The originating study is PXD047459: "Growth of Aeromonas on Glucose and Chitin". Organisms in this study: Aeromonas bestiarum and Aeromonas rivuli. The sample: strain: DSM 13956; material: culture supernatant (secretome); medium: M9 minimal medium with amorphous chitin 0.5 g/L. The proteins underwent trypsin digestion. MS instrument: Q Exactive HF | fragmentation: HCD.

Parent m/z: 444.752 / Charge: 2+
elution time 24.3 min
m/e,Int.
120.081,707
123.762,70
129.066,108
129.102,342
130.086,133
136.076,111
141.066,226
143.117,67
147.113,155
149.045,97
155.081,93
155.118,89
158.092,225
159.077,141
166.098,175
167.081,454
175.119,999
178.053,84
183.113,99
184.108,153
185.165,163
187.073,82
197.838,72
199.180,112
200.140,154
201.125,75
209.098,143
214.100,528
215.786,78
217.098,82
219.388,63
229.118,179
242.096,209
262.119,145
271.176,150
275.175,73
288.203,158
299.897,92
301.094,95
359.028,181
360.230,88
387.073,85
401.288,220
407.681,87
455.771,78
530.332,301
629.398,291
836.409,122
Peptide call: QMVEILR
Confidence: 0.99
Mods: none | Chemical formula: C38H69N11O11S | Theoretical neutral mass: 887.4899 Da | Explained intensity: 30% | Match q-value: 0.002 | Neutral mass: 887.489 Da | Residues the ladder does not order: Q1-M2
Marked peaks: y1 = 175.12 | y4 = 530.33 | y5 = 629.40 | y1-NH3 = 158.09 | y3 = 401.29 | b2-H2O = 242.10 | y2 = 288.20 | y2-NH3 = 271.18